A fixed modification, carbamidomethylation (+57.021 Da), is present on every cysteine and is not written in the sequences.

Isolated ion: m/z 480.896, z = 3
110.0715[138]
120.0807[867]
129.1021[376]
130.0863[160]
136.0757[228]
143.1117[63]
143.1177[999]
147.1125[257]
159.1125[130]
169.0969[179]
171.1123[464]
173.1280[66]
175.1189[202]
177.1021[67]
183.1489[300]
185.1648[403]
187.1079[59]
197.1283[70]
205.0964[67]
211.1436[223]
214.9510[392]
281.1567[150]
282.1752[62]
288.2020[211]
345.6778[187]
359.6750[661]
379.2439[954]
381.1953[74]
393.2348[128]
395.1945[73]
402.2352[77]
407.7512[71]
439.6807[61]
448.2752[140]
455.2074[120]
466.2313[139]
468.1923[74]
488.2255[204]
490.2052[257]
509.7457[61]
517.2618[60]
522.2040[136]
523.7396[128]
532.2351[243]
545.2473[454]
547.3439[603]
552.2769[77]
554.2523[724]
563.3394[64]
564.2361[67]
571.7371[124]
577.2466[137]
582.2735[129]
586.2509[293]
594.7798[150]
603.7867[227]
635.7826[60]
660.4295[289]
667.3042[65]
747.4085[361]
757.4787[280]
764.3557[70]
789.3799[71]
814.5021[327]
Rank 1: GLVPAIEAADAM(+15.99)TK with a calcium ion in place of two protons (+37.947 Da); the site is not settled
Chance of being right: 40%
Peak labels:
m/z 143.1177: a2+
m/z 554.2523: y11-CH4SO++
m/z 171.1123: b2+
m/z 129.1021: y1-H2O+
m/z 586.2509: y11++
m/z 147.1125: y1+
m/z 603.7867: y12-CH4SO++
m/z 130.0863: y1-NH3+
m/z 466.2313: y4+
m/z 577.2466: y11-H2O++
m/z 402.2352: y4-CH4SO+
m/z 395.1945: y3+
m/z 789.3799: b8+
m/z 564.2361: y5-NH3+
m/z 635.7826: y12++
m/z 517.2618: y5-CH4SO+

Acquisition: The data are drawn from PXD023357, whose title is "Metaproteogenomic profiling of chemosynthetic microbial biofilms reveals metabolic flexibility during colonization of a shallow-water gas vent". The sample: organism: microbial mat metagenome (Epsilon- and Gammaproteobacteria); material: filamentous microbial biofilm; setting: shallow-water marine gas vent, about 3 m depth; extract: total protein, Laemmli buffer and urea, in-gel trypsin digest; method: label-free nanoLC-MS/MS, C18, Q Exactive HF, data-dependent acquisition. The protein sample was treated with trypsin for digestion.